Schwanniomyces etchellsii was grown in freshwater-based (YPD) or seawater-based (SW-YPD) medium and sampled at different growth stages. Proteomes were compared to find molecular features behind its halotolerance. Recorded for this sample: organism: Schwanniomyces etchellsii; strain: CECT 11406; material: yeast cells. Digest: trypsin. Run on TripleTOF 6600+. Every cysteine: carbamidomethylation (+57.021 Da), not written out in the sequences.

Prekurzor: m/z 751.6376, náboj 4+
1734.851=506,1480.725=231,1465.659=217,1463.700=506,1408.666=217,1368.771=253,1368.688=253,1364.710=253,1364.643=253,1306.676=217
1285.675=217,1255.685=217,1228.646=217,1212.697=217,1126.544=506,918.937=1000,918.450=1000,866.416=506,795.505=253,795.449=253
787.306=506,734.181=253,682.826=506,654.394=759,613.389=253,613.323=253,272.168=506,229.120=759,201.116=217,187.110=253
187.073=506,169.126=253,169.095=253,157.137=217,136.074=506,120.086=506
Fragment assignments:
272.168	y2
1364.643	y11
682.826	y11 2+
1463.700	y12
1734.851	y15
918.450	y16 2+
229.120	b2
654.394	b6
136.074	Y immonium
Sequences that fit:
* DIIAQIVSSQITGDVVFTCAYAHELPR: 0.90
Chemical formula: C133H211N35O42S
Monoisotopic mass: 3002.5172 Da
Measured neutral mass: 3002.521 Da